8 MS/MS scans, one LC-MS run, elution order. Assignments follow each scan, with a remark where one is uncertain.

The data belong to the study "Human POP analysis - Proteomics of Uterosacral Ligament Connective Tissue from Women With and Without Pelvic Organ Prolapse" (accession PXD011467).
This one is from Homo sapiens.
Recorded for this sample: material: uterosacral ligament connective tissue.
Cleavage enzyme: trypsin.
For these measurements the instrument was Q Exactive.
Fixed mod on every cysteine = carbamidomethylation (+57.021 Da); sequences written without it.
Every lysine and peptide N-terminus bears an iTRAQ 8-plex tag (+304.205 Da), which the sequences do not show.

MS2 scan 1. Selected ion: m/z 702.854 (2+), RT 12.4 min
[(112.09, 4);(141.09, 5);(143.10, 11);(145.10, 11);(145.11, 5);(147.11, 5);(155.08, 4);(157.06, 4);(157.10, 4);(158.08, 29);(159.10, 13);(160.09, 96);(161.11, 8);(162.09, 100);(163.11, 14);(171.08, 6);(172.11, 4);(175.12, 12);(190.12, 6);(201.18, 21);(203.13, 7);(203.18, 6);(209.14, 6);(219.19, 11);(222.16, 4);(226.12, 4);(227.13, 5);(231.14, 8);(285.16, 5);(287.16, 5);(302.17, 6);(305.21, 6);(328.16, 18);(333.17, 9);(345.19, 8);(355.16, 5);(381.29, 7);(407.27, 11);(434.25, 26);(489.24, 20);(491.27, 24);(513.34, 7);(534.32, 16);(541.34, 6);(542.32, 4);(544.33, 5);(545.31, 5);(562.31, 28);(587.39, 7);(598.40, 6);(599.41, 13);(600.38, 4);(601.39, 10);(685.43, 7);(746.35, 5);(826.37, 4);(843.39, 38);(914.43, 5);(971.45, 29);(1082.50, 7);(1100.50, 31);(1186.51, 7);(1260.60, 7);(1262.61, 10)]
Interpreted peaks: y1 +R (175.12), y3 +P(+15.99)G (345.19), y5 +GS (489.24), y8 +GAE (746.35), y9 +P (843.39), y10 +A (914.43), y11 +G (971.45), b1 +E (434.25), b2 +G (491.27), b3 +A (562.31), y3-17 (328.16), y9-17 (826.37), a3 (534.32), int(GAP) (226.12), int(PGAE) (355.16), imm R-17 (112.09)
Top hit: EGAPGAEGSP(+15.99)GR
How sure: more likely than not

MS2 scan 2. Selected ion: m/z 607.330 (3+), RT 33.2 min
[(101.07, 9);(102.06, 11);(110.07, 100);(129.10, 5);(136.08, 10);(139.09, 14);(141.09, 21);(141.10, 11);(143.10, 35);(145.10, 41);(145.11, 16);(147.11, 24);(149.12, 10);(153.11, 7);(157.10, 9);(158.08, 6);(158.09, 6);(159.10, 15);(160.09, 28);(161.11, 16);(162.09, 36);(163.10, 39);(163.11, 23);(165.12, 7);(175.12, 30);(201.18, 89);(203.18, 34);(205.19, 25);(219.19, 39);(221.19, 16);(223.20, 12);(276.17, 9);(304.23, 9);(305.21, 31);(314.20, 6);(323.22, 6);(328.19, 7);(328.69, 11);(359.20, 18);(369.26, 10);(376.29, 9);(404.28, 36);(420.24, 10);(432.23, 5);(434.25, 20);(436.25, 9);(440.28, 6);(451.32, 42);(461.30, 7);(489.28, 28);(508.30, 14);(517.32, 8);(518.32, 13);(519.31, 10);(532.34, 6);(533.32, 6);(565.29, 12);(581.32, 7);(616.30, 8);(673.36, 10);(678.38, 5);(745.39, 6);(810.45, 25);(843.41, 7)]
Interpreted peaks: y1 +R (175.12), y3 +PS (359.20), y6^2 +GKE (489.28), b1 +E (434.25), b2 +F (581.32), b4 +FN(+0.98) (843.41), y1-17 (158.09), imm E (102.06), tag ion (305.21)
Top hit: EFFN(+0.98)GKEPSR
How sure: about even

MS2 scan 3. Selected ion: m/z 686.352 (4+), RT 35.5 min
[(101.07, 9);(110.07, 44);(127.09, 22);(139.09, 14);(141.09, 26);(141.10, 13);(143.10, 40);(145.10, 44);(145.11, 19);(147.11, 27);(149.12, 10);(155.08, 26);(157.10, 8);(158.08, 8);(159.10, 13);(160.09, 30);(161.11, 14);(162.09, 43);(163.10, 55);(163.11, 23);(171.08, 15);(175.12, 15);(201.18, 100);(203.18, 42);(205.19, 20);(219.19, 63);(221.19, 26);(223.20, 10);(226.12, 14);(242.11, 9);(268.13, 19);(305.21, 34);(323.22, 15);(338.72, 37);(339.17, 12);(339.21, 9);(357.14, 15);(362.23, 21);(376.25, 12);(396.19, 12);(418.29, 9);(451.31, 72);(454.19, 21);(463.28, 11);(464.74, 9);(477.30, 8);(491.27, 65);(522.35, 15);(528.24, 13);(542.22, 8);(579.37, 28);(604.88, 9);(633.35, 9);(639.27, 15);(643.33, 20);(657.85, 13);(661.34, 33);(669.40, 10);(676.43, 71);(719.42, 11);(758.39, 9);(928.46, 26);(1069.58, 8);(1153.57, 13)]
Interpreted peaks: y1 +K (451.31), y2 +A (522.35), y3 +G (579.37), y4 +P (676.43), y4^2 (338.72), y11^2 (657.85), b1 +G (362.23), b2 +E (491.27), b4 +P(+15.99)G (661.34), b5 +P (758.39), b7 +P(+15.99)G (928.46), b10 +PAG (1153.57), b4-18 (643.33), a2 (463.28), a4 (633.35), int(GPA) (226.12), int(P(+15.99)GA) (242.11), int(P(+15.99)GP) (268.13), int(P(+15.99)GPA) (339.17), int(P(+15.99)GAD) (357.14), int(P(+15.99)GPAG) (396.19), int(PP(+15.99)GAD) (454.19), int(P(+15.99)GADGQ) (542.22), imm Q (101.07), tag ion (305.21)
Top hit: GEP(+15.99)GPP(+15.99)GPAGFAGPP(+15.99)GADGQPGAK
How sure: less likely

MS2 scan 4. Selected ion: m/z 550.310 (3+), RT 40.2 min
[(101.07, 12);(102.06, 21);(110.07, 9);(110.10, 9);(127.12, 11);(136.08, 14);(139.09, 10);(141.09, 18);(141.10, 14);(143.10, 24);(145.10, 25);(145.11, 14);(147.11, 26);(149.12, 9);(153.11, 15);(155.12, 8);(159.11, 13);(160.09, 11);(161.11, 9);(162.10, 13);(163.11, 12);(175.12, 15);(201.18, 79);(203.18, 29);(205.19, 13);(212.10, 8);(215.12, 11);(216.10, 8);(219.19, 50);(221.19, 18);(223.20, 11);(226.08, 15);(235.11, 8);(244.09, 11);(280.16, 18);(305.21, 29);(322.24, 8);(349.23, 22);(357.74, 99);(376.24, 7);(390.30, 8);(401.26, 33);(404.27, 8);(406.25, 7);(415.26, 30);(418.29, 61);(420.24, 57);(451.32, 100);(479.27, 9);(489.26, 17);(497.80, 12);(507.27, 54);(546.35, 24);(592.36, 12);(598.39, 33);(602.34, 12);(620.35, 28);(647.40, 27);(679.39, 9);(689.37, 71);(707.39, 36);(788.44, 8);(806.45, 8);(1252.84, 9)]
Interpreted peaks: y1 +K (451.32), y2 +F (598.39), b1 +D (420.24), b2 +S (507.27), b3 +L (620.35), b4 +S (707.39), b5 +V (806.45), b2-18 (489.26), b3-18 (602.34), b4-18 (689.37), b5-18 (788.44), a2 (479.27), a3 (592.36), a4 (679.39), imm E (102.06), tag ion (305.21)
Top hit: DSLSVNEFK as its M+2 isotope
How sure: highly likely
Also possible: DSLSVN(+0.98)EFK as its M+1 isotope (less likely)
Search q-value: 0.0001; Source protein: Protein S100-A13 (S100A13, Q99584); Protein's organism: Homo sapiens

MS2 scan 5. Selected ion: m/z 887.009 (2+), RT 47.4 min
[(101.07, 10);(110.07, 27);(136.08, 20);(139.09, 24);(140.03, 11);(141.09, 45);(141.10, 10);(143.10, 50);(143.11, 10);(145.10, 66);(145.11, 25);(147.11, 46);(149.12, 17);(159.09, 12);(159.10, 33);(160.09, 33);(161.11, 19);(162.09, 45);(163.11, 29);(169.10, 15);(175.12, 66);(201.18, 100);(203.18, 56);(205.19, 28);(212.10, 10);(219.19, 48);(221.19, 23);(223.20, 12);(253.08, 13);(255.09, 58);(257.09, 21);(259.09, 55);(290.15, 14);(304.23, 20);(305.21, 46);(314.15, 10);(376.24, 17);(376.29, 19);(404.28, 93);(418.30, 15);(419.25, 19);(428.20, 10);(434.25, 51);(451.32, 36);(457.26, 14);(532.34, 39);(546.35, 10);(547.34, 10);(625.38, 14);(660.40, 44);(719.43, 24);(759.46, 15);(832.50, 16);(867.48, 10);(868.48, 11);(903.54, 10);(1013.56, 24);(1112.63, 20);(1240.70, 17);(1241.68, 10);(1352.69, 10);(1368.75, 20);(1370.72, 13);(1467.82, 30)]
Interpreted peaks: y1 +R (175.12), y9 (1013.56), y10 +V (1112.63), y11 +Q (1240.70), y12 +Q (1368.75), b1 +V (404.28), b2 +Q (532.34), b3 +Q (660.40), b4 +V (759.46), y8-17 (868.48), b11-17 (1467.82), a1 (376.29), int(QPAM) (428.20), imm Q (101.07)
Top hit: VQQVQPAMQAVIR as its M+1 isotope
How sure: more likely than not

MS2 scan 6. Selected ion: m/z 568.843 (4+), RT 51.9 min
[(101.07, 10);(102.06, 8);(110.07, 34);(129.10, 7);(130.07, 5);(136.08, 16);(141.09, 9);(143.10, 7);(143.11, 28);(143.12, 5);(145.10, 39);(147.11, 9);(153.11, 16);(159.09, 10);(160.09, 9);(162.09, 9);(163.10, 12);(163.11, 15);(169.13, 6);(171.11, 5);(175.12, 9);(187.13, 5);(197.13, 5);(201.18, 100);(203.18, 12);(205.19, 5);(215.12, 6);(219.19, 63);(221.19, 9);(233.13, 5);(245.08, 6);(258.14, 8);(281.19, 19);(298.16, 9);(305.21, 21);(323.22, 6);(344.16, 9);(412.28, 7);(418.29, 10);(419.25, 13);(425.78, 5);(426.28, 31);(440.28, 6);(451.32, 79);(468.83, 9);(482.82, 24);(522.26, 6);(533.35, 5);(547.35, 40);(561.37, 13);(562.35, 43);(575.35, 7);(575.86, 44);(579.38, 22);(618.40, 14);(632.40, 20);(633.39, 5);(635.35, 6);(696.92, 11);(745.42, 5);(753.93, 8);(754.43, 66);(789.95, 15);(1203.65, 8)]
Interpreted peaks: y1 +K (451.32), y2 +Q (579.38), b1 +N (419.25), b2^2 +K (426.28), b3^2 +L (482.82), b4^2 +E (547.35), b5^2 +G (575.86), b6^2 +L (632.40), b7^2 +E (696.92), b8^2 +D (754.43), b9^2 +A (789.95), y2-18 (561.37), y2-17 (562.35), b8-18^2 (745.42), imm Q (101.07), imm E (102.06), tag ion (305.21)
Top hit: NKLEGLEDALQK as its M+2 isotope
How sure: almost certain
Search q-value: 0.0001

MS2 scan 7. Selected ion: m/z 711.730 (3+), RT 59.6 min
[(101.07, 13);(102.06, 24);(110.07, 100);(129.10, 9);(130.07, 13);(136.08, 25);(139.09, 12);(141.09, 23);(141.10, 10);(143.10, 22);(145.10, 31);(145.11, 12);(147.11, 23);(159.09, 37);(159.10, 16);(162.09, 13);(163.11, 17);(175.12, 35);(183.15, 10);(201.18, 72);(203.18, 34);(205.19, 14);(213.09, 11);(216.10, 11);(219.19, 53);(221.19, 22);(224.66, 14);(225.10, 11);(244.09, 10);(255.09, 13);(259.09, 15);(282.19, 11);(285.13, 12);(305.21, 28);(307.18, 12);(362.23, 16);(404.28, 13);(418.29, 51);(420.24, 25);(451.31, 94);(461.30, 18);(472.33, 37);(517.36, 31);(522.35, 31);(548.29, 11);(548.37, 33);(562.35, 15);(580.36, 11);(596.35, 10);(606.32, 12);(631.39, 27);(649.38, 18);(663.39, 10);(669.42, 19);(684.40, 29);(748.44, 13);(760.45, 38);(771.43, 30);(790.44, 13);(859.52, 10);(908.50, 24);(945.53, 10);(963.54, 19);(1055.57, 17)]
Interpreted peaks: y1 +R (175.12), y4 +LAI (472.33), y6 +PD (684.40), y7 +S (771.43), y8 +H (908.50), y9 +F (1055.57), b1 +G (362.23), b2 +V (461.30), b3 +T (562.35), b4 +S (649.38), b5 +V (748.44), b7 +SQ (963.54), b7-18 (945.53), imm Q (101.07), imm H (110.07), tag ion (305.21)
Top hit: GVTSVSQIFHSPDLAIR as its M+2 isotope
How sure: almost certain
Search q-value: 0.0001; Source protein: Plasma protease C1 inhibitor (SERPING1, P05155); Protein's organism: Homo sapiens

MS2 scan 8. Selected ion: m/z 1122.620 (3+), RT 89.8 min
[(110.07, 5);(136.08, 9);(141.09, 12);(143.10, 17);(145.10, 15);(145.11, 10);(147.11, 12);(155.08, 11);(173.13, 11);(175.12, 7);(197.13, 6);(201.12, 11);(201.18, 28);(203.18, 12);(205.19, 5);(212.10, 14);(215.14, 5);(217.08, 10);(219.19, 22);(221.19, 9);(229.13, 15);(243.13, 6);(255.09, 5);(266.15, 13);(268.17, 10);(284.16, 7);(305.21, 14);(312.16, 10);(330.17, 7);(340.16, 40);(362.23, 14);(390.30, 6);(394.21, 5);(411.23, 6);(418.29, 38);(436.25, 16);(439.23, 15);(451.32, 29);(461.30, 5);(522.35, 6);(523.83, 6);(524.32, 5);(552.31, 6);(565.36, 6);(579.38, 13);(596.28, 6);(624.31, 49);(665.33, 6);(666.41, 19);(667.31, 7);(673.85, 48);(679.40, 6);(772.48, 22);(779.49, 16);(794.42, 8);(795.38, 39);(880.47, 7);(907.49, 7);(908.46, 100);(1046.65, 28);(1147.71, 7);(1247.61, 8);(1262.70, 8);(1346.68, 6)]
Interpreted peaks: y1 +K (451.32), y2 +A (522.35), y3 +G (579.38), y4 +S (666.41), y5 +L (779.49), y8 +PGI (1046.65), y8^2 (523.83), y9 +T (1147.71), y10 +D (1262.70), b1 +M (436.25), b2 +C (596.28), b3 +A (667.31), b4 +Q (795.38), b5 +L (908.46), b8 +PNQ (1247.61), b9 +V (1346.68), y9-18^2 (565.36), y11-18^2 (679.40), a5 (880.47), int(PGI) (268.17), int(LES-18) (312.16), int(LES) (330.17), int(PNQ) (340.16), int(PNQV) (439.23), int(PNQVL) (552.31), tag ion (305.21)
Top hit: MCAQLPNQVLESISIIDTPGILSGAK as its M+2 isotope
How sure: almost certain
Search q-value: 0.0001; Source protein: EH domain-containing protein 2 (EHD2, Q9NZN4); Protein's organism: Homo sapiens